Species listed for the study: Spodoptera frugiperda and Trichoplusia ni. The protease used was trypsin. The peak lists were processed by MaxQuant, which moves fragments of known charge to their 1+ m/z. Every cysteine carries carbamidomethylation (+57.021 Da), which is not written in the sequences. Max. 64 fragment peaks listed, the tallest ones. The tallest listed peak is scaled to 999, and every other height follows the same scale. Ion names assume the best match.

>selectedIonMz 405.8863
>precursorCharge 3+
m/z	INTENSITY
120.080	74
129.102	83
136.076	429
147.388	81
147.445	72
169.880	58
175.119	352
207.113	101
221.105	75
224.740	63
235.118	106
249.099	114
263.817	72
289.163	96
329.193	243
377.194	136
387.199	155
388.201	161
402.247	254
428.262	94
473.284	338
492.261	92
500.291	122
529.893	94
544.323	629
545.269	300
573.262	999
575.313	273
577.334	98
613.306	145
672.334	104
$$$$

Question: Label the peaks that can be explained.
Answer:
175.119	y1
289.163	y2
329.193	a3
402.247	y3
473.284	y4
544.323	y5
545.269	a5
573.262	b5
672.334	b6

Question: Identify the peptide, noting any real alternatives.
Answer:
- RAESEVAALNR (confident)

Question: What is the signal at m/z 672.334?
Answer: m/z 672.334 represents b6, namely the first 6 residues (RAESEV), charge 1+.

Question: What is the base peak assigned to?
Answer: The ion b5 gives the peak at m/z 573.262; it corresponds to the first 5 residues (RAESE), charge 1+.

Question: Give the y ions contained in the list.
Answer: y1, y2, y3, y4 and y5.